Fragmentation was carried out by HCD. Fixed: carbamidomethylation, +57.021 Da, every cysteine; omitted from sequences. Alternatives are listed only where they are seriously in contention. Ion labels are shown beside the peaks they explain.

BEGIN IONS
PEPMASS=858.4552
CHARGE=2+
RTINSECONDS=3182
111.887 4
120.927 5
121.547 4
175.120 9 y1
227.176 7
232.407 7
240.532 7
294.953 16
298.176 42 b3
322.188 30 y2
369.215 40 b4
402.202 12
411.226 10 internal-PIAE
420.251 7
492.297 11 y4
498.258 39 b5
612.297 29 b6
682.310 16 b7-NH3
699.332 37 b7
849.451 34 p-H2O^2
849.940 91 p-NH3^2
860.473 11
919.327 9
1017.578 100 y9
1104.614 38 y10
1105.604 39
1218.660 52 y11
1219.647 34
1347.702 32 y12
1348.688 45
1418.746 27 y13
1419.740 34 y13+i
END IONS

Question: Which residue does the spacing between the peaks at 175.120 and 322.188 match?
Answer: For a gap of 147.068, the match is phenylalanine (F), with residue mass 147.068.

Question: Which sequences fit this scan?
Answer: SPIAENSPETVVAVFR
Est. probability: 0.98

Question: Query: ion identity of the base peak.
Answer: The ion y9 gives the peak at m/z 1017.578; it corresponds to the last 9 residues (PETVVAVFR), charge 1+.